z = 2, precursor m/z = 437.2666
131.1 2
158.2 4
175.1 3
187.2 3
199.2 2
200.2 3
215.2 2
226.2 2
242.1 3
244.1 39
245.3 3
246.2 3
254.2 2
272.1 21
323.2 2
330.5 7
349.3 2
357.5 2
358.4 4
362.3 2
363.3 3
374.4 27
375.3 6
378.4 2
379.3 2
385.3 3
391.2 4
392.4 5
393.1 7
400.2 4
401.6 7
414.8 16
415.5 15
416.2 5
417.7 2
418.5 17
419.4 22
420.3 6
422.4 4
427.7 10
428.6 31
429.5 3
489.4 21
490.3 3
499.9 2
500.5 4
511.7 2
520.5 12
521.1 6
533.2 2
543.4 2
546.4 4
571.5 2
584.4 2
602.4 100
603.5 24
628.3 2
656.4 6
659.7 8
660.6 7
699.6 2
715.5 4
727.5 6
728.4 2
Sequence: (+57.02)-TLIDKAR, probability 0.80
Observed mass: 872.519 Da
Interpreted peaks:
602.4	y5
244.1	a2
428.6	precursor-H2O²⁺
374.4	y3
603.5	y5 iso1
489.4	y4
272.1	b2
375.3	y3 iso1
715.5	y6
158.2	y1-NH3
490.3	y4 iso1
175.1	y1
385.3	b3
699.6	b6
254.2	b2-H2O
584.4	y5-H2O
628.3	b5
131.1	a1

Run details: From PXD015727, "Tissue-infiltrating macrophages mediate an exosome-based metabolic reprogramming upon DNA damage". Taxonomy: Mus musculus. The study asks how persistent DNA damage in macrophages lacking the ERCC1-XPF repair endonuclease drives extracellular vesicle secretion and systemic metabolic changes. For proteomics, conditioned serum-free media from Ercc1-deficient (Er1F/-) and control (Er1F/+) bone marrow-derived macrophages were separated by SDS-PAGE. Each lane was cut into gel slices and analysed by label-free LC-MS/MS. The sample: run type: fraction series; material: bone marrow-derived macrophage conditioned medium; medium: serum-free medium; time: 24 hours culture; extract: SDS-PAGE gel slices, in-gel trypsin digest. Proteins were cut into peptides with trypsin. For these measurements the instrument was LTQ Orbitrap. Fragments were measured at unit resolution, so match them within 0.5 m/z.